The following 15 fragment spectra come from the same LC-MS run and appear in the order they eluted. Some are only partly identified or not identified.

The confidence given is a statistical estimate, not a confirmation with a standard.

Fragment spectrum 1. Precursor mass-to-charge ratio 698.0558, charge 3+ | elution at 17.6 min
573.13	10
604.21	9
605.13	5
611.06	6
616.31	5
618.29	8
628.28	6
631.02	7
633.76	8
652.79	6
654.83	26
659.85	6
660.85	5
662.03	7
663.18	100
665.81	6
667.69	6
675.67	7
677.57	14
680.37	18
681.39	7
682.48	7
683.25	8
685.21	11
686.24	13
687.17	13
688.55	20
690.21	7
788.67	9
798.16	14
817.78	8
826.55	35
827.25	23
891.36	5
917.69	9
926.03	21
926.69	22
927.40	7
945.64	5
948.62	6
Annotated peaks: 573.13 (y11^2) | 685.21 (y13^2 +PK) | 826.55 (y15^2 +PK[+57.0215]) | 926.03 (y17^2 +AK) | 948.62 (b8)
Best candidate: IQAKPK[+57.0215]PKPNQNLSEASGK
Confidence: doubtful
Alternative assignments: IQAK[+57.0215]PKPKPNQNLSEASGK (doubtful); IQAKPKPK[+57.0215]PNQNLSEASGK (doubtful)
Positional isomers that this scan does not fully resolve.

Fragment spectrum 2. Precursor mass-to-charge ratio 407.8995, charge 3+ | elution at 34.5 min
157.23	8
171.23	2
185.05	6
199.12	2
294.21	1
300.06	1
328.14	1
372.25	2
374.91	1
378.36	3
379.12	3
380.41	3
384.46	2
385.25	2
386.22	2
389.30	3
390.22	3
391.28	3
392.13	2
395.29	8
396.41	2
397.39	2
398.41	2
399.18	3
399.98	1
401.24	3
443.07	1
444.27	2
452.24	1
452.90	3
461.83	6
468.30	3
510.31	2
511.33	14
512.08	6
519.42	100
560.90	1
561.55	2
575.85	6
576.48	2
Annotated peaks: 380.41 (y7^2) | 461.83 (y8^2 +Y) | 519.42 (y9^2 +D) | 575.85 (y10^2 +L) | 185.05 (b2 +AL) | 157.23 (a2)
Best candidate: ALDYIASK[+57.0215]GVK
Confidence: leaning
Alternative assignments: none

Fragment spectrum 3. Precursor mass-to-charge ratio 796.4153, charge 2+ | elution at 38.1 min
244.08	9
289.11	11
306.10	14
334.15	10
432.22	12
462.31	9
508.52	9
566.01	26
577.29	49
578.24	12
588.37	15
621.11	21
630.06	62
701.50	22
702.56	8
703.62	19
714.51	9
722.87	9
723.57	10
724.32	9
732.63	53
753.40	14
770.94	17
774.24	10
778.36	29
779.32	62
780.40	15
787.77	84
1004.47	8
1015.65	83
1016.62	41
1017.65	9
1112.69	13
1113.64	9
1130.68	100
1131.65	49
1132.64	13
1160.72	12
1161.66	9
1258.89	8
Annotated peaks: 432.22 (y4) | 588.37 (y5 +R) | 701.50 (y6 +I) | 1015.65 (y9 +GQE) | 508.52 (y9^2) | 1130.68 (y10 +N[+0.9840]) | 566.01 (y10^2) | 1258.89 (y11 +K) | 630.06 (y11^2) | 703.62 (y12^2 +F) | 334.15 (b2 +WF) | 462.31 (b3 +K) | 577.29 (b4 +N[+0.9840]) | 1004.47 (b8) | 1160.72 (b9 +R) | 723.57 (b12^2 +PST) | 1112.69 (y10-H2O) | 306.10 (a2) | 787.77 (p-H2O^2) | 578.24 (b4 isotope) | 702.56 (y6 isotope) | 1016.62 (y9 isotope) | 1131.65 (y10 isotope) | 1161.66 (b9 isotope)
Best candidate: WFKN[+0.9840]GQEIRPSTK
Confidence: confident
Alternative assignments: none
Mods: deamidation on N4
Share of listed intensity explained: 70%
From protein: Myosin-binding protein C, slow-type (Mybpc1, A0A571BEN1)

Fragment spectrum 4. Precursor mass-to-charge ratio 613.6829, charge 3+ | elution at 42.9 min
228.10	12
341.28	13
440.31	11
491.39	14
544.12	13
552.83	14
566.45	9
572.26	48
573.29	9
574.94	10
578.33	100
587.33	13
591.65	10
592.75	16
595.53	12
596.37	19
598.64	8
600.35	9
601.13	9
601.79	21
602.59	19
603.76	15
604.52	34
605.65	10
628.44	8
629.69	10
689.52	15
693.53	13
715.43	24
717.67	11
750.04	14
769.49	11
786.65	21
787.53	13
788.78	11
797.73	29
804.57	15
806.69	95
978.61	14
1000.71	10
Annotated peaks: 491.39 (y4) | 604.52 (y5 +I) | 717.67 (y6 +L) | 804.57 (y7 +S) | 693.53 (y12^2) | 750.04 (y13^2 +L) | 806.69 (y14^2 +L) | 341.28 (b3 +VQL) | 552.83 (b10-H2O^2) | 605.65 (y5 isotope)
Best candidate: VQLLHTQNTSLIN[+0.9840]TKK
Confidence: fairly confident
Alternative assignments: none
Mods: deamidation on N13
Share of listed intensity explained: 31%

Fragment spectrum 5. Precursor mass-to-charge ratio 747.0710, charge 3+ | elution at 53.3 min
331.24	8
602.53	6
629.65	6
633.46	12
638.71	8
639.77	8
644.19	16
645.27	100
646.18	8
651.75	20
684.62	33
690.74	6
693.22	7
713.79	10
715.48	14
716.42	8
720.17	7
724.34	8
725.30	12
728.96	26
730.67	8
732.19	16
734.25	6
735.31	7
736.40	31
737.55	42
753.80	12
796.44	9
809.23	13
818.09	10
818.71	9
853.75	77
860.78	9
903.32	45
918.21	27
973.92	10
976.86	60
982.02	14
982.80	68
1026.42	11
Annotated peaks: 633.46 (y6) | 753.80 (y13^2) | 818.09 (y14^2 +E) | 853.75 (y15^2 +A) | 903.32 (y16^2 +V) | 602.53 (y16^3) | 976.86 (y17^2 +F) | 651.75 (y17^3) | 1026.42 (y18^2 +V) | 684.62 (y18^3) | 713.79 (y19^3 +S) | 734.25 (b7) | 809.23 (y14-H2O^2)
Best candidate: TSVFVAEPKESFVK[+57.0215]GTIQSK
Confidence: doubtful
Alternative assignments: TSVFVAEPK[+57.0215]ESFVKGTIQSK (doubtful); TSVFVAEPKE[+57.0215]SFVKGTIQSK (doubtful)
Positional isomers that this scan does not fully resolve.

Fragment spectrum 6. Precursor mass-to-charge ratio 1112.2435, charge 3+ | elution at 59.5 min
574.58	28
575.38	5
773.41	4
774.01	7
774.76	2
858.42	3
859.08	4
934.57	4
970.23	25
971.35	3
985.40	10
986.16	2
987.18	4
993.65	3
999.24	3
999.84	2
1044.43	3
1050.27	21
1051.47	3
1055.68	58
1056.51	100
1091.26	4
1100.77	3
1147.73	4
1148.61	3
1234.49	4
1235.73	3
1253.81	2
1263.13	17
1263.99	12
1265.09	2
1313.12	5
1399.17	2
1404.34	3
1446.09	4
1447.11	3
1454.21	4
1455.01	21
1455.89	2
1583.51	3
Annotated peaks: 934.57 (y10) | 1147.73 (y12 +GR) | 574.58 (y12^2) | 985.40 (y21^2) | 1234.49 (y26^2) | 1263.13 (y27^2 +G) | 1454.21 (y31^2) | 970.23 (y31^3) | 1055.68 (y34^3 +P[+15.9949]GS) | 1253.81 (y27-H2O^2) | 1148.61 (y12 isotope)
Best candidate: GLP[+15.9949]GSP[+15.9949]GNVGPSGKEGPVGLP[+15.9949]GIDGRP[+15.9949]GPIGPAGPR
Confidence: doubtful
Alternative assignments: none

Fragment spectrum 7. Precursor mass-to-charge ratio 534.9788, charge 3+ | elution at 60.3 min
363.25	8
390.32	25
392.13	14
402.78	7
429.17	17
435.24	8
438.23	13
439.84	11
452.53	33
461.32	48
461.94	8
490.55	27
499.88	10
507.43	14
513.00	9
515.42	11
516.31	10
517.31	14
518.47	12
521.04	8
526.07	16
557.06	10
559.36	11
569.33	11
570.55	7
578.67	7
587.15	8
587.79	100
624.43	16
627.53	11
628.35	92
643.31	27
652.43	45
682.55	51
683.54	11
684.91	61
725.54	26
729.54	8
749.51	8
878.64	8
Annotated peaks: 438.23 (y4) | 624.43 (y6 +GE) | 725.54 (y7 +T) | 363.25 (y7^2) | 461.32 (y9^2 +PV) | 569.33 (b4) | 682.55 (b5 +I) | 390.32 (b6^2 +P) | 878.64 (b7 +V) | 439.84 (b7^2) | 490.55 (b8^2 +T) | 683.54 (b5 isotope)
Best candidate: LRLE[+57.0215]IPVTGEPPPK
Confidence: tentative
Alternative assignments: [+57.0215]-LRLEIPVTGEPPPK (doubtful)
Positional isomers that this scan does not fully resolve.

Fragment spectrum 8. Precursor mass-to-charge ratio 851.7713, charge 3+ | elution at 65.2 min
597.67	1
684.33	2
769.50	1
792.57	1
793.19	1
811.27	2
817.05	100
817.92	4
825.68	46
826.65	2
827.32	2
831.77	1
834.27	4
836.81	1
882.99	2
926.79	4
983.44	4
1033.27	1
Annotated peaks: 983.44 (b19^2)
Best candidate: IGDVVLSIDGISAQGMTH[+57.0215]LEAQNK
Confidence: doubtful
Alternative assignments: IGDVVLSID[+57.0215]GISAQGMTHLEAQNK (doubtful); [+57.0215]-IGDVVLSIDGISAQGMTHLEAQNK (doubtful); IGDVVLSIDGISAQGM[+57.0215]THLEAQNK (doubtful)
Positional isomers that this scan does not fully resolve.

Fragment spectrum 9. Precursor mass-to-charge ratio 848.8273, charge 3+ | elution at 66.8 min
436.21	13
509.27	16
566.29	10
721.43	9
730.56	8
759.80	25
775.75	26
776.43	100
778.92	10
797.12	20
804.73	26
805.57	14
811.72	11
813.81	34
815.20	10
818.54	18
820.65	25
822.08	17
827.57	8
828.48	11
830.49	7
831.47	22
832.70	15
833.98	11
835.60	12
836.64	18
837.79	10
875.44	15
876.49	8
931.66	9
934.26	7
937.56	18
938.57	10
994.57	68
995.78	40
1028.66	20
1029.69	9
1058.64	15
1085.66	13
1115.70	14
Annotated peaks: 509.27 (y4) | 818.54 (y7 +PVI) | 931.66 (y8 +L) | 1028.66 (y9 +P) | 1115.70 (y10 +S) | 776.43 (y14^2) | 811.72 (y15^2 +A) | 994.57 (b9) | 721.43 (y6 or b6) | 1029.69 (y9 isotope)
Best candidate: [+57.0215]-RPIPISTTAPPIQSPLPVIPHQK
Confidence: doubtful
Alternative assignments: none

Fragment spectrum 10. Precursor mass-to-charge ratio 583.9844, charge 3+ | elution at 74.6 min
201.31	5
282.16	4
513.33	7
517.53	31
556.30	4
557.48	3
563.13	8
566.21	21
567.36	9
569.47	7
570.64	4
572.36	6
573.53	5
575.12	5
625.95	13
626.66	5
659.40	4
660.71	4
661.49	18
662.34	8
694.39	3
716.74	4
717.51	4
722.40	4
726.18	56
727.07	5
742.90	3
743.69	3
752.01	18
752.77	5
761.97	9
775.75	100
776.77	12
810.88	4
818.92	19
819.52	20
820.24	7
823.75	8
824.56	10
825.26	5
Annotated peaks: 722.40 (y6) | 823.75 (y7 +T) | 569.47 (y10^2 +NSL) | 625.95 (y11^2 +L) | 661.49 (y12^2 +A) | 726.18 (y13^2 +E) | 775.75 (y14^2 +V) | 517.53 (y14^3) | 818.92 (y15^2 +S) | 201.31 (b2 +LS)
Best candidate: LSVEALNSLTGEFK[+57.0215]GK
Confidence: tentative
Alternative assignments: LSVEALNSLTGE[+57.0215]FKGK (doubtful)
Positional isomers that this scan does not fully resolve.

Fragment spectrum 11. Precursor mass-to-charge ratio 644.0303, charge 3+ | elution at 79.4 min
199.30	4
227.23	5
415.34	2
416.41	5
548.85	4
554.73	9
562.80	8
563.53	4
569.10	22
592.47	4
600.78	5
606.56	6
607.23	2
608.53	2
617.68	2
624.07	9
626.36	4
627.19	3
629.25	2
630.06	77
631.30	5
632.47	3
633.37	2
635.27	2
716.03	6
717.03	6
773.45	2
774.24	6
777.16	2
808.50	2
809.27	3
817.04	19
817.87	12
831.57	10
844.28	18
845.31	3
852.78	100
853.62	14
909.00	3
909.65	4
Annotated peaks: 773.45 (y6) | 630.06 (y10^2) | 716.03 (y11^2 +K[+43.0058]) | 817.04 (y13^2 +SD) | 852.78 (y14^2 +A) | 569.10 (y14^3) | 909.00 (y15^2 +L) | 227.23 (b2 +IL) | 844.28 (y14-NH3^2) | 562.80 (y14-H2O^3) | 199.30 (a2)
Best candidate: ILASDK[+43.0058]PYILAEELRR
Confidence: tentative
Alternative assignments: none

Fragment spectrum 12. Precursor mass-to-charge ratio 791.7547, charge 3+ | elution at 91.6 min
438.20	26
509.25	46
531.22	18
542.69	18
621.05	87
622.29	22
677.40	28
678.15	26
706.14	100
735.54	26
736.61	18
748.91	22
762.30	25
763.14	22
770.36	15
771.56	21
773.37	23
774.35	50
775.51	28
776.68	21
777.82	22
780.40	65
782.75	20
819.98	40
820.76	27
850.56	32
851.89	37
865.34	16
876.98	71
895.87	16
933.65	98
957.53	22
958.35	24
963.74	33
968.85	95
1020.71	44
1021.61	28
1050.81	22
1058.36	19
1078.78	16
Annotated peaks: 438.20 (y4) | 509.25 (y5 +A) | 735.54 (y7 +LL) | 850.56 (y8 +D) | 963.74 (y9 +I) | 1020.71 (y10 +G) | 531.22 (b5) | 621.05 (b11^2) | 677.40 (b12^2 +L) | 706.14 (b13^2 +G) | 819.98 (b15^2 +ID) | 968.85 (b18^2 +LLA) | 1078.78 (b20^2 +YG) | 1021.61 (y10 isotope)
Best candidate: [+57.0215]-AMGVDPQQKVELGIDLLAYGAK
Confidence: doubtful
Alternative assignments: AMGVD[+57.0215]PQQKVELGIDLLAYGAK (doubtful); AM[+57.0215]GVDPQQKVELGIDLLAYGAK (doubtful)
Positional isomers that this scan does not fully resolve.

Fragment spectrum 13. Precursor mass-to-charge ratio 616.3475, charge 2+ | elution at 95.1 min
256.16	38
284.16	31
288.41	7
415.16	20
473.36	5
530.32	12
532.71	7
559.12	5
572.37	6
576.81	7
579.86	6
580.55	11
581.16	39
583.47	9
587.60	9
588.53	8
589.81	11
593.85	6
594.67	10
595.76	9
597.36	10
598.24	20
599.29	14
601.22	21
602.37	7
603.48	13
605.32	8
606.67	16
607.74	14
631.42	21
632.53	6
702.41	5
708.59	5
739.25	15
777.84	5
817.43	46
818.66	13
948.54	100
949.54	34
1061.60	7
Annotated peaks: 288.41 (y2 +IR) | 530.32 (y4 +EL) | 631.42 (y5 +T) | 817.43 (y6 +W) | 948.54 (y7 +M) | 1061.60 (y8 +L) | 284.16 (b2 +[+57.0215]-IL) | 415.16 (b3 +M) | 601.22 (b4 +W) | 702.41 (b5 +T) | 583.47 (b4-H2O) | 256.16 (a2) | 602.37 (b4 isotope) | 632.53 (y5 isotope) | 949.54 (y7 isotope)
Best candidate: [+57.0215]-ILMWTELIR
Confidence: fairly confident
Alternative assignments: none
Mods: carbamidomethylation on the N-terminus
Share of listed intensity explained: 57%
From protein: NADH dehydrogenase [ubiquinone] iron-sulfur protein 8, mitochondrial (Ndufs8, Q8K3J1)

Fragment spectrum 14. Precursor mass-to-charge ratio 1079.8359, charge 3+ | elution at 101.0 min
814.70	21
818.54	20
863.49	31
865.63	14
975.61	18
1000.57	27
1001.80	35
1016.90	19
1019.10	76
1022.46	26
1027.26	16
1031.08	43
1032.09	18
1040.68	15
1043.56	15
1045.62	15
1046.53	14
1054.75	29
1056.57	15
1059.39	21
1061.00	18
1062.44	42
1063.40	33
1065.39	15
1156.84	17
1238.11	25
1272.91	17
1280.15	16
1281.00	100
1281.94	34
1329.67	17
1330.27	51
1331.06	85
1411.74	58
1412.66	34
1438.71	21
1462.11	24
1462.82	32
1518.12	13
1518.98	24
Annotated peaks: 1062.44 (y9) | 1518.98 (y14) | 1001.80 (y18^2) | 1156.84 (y20^2 +FY) | 1280.15 (y22^2 +SC[+57.0215]) | 1329.67 (y23^2 +V) | 814.70 (y7-H2O) | 1045.62 (y9-NH3 or a9) | 1462.11 (y25^2 or y13) | 1063.40 (y9 isotope)
Best candidate: AIMTYVSC[+57.0215]FYH[+57.0215]AFAGAEQAETAANRIC[+57.0215]K
Confidence: doubtful
Alternative assignments: AIMTYVSC[+57.0215]FYHAFAGAE[+57.0215]QAETAANRIC[+57.0215]K (doubtful); AIMTYVSC[+57.0215]FYHAFAGAEQAE[+57.0215]TAANRIC[+57.0215]K (doubtful)
Positional isomers that this scan does not fully resolve.

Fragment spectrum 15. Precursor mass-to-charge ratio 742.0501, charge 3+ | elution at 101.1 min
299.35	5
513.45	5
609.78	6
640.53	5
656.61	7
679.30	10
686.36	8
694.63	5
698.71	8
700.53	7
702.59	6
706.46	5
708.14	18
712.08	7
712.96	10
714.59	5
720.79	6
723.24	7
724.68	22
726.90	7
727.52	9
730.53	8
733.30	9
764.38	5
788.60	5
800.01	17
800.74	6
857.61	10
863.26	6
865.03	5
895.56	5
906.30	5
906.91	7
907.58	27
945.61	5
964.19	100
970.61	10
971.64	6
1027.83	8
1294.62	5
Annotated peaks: 764.38 (y6) | 800.01 (y13^2) | 857.61 (y14^2 +D) | 906.91 (y15^2 +V) | 1027.83 (y17^2 +KL) | 299.35 (b2 +[+57.0215]-LK) | 727.52 (a6) | 945.61 (a8)
Best candidate: [+57.0215]-LKLVDEAFQDLMTEVC[+57.0215]KK
Confidence: doubtful
Alternative assignments: LK[+57.0215]LVDEAFQDLMTEVC[+57.0215]KK (doubtful)
Positional isomers that this scan does not fully resolve.

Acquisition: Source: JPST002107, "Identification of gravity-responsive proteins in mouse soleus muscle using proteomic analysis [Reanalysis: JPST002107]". Source species: Mus musculus. Conditions of this sample: strain: C57BL/6J; material: soleus muscle; treatment: hypergravity. Protease used: trypsin. Mass spectrometer used: LTQ Orbitrap Elite. Fragments were measured at unit resolution, so match them within 0.5 m/z.